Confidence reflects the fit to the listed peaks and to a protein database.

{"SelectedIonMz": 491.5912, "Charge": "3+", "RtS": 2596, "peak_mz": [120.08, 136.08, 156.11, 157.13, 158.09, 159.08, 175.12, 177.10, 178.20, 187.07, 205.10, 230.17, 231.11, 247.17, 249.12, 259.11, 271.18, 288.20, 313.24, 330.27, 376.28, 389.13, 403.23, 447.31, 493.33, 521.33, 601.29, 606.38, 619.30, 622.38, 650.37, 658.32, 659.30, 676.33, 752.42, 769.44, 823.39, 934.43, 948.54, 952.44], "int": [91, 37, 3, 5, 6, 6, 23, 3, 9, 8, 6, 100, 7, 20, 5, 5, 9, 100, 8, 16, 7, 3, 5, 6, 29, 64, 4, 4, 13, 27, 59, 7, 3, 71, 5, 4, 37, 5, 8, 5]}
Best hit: K[+229.1629]YEFGESDLR
Estimated probability: 95%
Elemental formula: C63[13C]4H102N15[15N]O21
Precursor mass error: +0.5 ppm
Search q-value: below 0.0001
Source protein: Cytoplasmic dynein 1 heavy chain 1 (Dync1h1, Q9JHU4)
Position in protein: 4202-4211
Protein's organism: Mus musculus
Measured neutral mass: 1471.752 Da
Stretches of unproven order: K1-Y2, E6-S7
Assigned peaks:
m/z 120.08: F immonium
m/z 136.08: Y immonium
m/z 158.09: y1-NH3
m/z 159.08: int(GE-CO)
m/z 175.12: y1
m/z 177.10: int(FG-CO)
m/z 187.07: int(GE)
m/z 205.10: int(FG)
m/z 230.17: intact tag
m/z 271.18: y2-NH3
m/z 288.20: y2
m/z 330.27: a1
m/z 389.13: int(GESD)
m/z 403.23: y3
m/z 493.33: a2
m/z 521.33: b2
m/z 601.29: y5-H2O
m/z 619.30: y5
m/z 622.38: a3
m/z 650.37: b3
m/z 658.32: y6-H2O
m/z 659.30: y6-NH3
m/z 676.33: y6
m/z 823.39: y7
m/z 934.43: y8-H2O
m/z 952.44: y8

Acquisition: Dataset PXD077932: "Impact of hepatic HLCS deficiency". The sample comes from Mus musculus. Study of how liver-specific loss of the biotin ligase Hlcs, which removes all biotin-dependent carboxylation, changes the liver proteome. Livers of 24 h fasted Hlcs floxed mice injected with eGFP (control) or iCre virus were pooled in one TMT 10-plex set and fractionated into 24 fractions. Conditions of this sample: run type: fraction series; material: liver; genotype: Hlcs floxed; time: 24 h fasted; tmt mix: eGFP-injected control and iCre-injected Hlcs liver knockout; fraction: 23. The digesting enzyme was trypsin. Which instrument and fragmentation? Orbitrap Fusion Lumos and HCD.